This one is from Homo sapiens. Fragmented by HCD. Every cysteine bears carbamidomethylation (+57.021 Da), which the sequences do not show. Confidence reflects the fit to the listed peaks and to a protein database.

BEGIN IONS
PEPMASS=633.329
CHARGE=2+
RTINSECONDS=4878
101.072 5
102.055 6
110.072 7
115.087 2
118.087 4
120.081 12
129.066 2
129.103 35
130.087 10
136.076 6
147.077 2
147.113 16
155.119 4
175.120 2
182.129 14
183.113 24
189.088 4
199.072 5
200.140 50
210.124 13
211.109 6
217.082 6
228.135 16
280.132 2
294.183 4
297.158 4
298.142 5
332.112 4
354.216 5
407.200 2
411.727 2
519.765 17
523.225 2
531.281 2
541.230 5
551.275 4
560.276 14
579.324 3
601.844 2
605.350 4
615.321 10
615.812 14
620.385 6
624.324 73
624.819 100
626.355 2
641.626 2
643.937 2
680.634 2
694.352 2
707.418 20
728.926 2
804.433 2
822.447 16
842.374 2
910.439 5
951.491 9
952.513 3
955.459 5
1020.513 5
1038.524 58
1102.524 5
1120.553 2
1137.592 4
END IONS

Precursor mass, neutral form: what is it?
The calculation (m/z − 1.00728) × 2 returns 1264.643 Da.

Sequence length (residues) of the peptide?
Length: 11 residues.

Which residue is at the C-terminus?
Lysine, symbol K.

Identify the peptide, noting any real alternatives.
1. QVSEDSGRLFK (0.99)

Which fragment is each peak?
147.113 y1+; 294.183 y2+; 620.385 y5+; 707.418 y6+; 354.216 y6++; 822.447 y7+; 411.727 y7++; 951.491 y8+; 1038.524 y9+; 519.765 y9++; 1137.592 y10+; 228.135 b2+; 560.276 b10++; 129.103 y1-H2O+; 130.087 y1-NH3+; 804.433 y7-H2O+; 1020.513 y9-H2O+; 210.124 b2-H2O+; 211.109 b2-NH3+; 297.158 b3-H2O+; 298.142 b3-NH3+; 541.230 b5-H2O+; 1102.524 b10-NH3+; 551.275 b10-H2O++; 101.072 a1+; 200.140 a2+; 624.324 precursor-H2O++; 624.819 precursor-NH3++; 189.088 int SE-CO; 199.072 int SE-H2O; 217.082 int SE; 332.112 int SED; 102.055 E immonium; 120.081 F immonium

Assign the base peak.
At m/z 624.819: precursor-NH3++, corresponding to the whole peptide after loss of ammonia.

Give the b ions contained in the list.
b2 and b10.

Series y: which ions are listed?
y1, y2, y5, y6, y7, y8, y9 and y10.

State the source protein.
SLIT-ROBO Rho GTPase-activating protein 2 (SRGAP2, O75044), residues 130 to 140; it is shared, with other genes numbering 2.